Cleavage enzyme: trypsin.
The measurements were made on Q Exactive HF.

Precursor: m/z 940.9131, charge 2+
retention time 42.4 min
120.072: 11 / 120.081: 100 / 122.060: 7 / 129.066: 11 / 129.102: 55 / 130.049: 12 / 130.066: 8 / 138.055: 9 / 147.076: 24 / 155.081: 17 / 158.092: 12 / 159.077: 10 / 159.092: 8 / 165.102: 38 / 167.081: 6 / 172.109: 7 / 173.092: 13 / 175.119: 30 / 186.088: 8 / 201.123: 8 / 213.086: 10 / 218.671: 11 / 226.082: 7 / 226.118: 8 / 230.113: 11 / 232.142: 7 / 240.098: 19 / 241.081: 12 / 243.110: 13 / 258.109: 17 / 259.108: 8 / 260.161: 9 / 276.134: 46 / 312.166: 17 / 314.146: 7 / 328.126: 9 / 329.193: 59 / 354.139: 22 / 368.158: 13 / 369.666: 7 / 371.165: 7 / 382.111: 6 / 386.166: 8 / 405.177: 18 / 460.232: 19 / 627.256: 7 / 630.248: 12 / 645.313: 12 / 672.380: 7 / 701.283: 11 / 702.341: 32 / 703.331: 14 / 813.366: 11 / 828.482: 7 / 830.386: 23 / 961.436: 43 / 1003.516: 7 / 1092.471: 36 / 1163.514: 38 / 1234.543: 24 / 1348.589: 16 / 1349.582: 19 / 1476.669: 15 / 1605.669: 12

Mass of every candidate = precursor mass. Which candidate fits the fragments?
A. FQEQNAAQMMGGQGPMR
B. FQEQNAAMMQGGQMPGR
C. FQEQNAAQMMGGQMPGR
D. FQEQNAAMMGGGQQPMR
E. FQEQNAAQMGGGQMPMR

B; FQEQNAAMMQGGQMPGR. The b and y ions that match come to 12 for A, 16 for B, 14 for C, 11 for D and 9 for E.

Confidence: 0.99
Peak identities:
175.119  y1
232.142  y2
329.193  y3
460.232  y4
645.313  y6
702.341  y7
830.386  y8
961.436  y9
1092.471  y10
1163.514  y11
1234.543  y12
1348.589  y13
1476.669  y14
1605.669  y15
276.134  b2
405.177  b3
158.092  y1-NH3
312.166  y3-NH3
813.366  y8-NH3
259.108  b2-NH3
630.248  b5-NH3
701.283  b6-NH3
155.081  internal PG
186.088  internal NA
230.113  internal QE-CO
240.098  internal QE-H2O
243.110  internal QN
258.109  internal QE
314.146  internal QNA
368.158  internal QEQ-H2O
371.165  internal QGGQ
386.166  internal QEQ
120.081  immonium F
1349.582  y13 13C